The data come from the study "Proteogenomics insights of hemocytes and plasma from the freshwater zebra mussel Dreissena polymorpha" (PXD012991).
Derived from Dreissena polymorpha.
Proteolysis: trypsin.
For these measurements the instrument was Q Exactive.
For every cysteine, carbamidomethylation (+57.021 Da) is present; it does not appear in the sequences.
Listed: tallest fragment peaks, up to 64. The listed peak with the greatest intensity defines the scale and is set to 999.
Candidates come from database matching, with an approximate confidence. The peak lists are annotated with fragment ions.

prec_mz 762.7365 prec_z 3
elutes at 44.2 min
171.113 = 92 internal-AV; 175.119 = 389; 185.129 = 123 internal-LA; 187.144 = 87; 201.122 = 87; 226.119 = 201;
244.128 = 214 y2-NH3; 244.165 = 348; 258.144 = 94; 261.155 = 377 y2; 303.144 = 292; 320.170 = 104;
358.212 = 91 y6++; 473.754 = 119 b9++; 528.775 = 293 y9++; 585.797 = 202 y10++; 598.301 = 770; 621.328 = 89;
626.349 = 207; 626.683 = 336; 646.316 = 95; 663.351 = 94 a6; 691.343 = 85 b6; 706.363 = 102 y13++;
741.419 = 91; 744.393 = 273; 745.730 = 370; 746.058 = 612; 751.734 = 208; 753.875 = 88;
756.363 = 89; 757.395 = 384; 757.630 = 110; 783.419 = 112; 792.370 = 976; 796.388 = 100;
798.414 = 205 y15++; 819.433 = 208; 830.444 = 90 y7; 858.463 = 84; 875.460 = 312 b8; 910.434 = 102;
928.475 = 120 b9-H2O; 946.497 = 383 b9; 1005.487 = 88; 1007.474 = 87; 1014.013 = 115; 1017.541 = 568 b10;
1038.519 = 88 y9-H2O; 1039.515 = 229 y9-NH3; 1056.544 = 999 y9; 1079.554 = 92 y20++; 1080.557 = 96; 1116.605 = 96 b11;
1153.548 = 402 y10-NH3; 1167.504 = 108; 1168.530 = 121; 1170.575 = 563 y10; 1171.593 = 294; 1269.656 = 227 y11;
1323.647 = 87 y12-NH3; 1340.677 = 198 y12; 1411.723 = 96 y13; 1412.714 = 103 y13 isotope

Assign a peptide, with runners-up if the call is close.
KTTSCLALAAVNPEDRNALNK - secure

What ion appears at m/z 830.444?
mz=830.444; ion=y7; description=the last 7 residues (DRNALNK), charge 1+

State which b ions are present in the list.
b6, b8, b9, b10 and b11.

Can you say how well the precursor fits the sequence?
Theoretical m/z = 762.7339, thus error = +3.4 ppm.

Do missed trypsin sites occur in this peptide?
Total missed: 2 (after K1 and R16).